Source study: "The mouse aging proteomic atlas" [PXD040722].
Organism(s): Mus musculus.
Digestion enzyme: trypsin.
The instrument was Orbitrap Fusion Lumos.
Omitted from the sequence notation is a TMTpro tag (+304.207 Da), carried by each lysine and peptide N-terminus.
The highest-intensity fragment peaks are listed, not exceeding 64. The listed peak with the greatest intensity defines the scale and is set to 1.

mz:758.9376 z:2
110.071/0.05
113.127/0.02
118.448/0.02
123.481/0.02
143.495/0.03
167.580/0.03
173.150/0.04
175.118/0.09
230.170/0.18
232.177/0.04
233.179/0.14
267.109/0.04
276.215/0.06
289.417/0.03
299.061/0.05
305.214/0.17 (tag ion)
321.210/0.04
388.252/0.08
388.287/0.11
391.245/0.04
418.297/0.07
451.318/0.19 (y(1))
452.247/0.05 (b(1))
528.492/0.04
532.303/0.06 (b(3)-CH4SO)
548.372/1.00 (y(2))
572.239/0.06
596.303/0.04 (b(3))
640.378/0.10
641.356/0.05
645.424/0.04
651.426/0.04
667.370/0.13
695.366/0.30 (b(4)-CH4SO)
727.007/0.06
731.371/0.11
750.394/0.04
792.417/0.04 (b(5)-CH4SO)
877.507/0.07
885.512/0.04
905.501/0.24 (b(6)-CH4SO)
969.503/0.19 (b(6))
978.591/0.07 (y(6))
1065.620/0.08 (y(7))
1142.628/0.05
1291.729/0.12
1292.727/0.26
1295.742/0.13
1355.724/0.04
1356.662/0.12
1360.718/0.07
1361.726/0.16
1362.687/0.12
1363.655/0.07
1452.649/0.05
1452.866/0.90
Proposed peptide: M[+15.9949]SGYPLPK
Assignment confidence: near certain
Calculated mass: 1515.8616 Da | Matched intensity: 38% | Backbone bonds with an ion: 5 of 7 | From protein: Titin (Ttn, A2ASS6) | Protein positions: 1316-1323 | Taxon: Mus musculus | Precursor neutral mass: 1515.861 Da | Residues whose order the peaks leave open: Y4-L6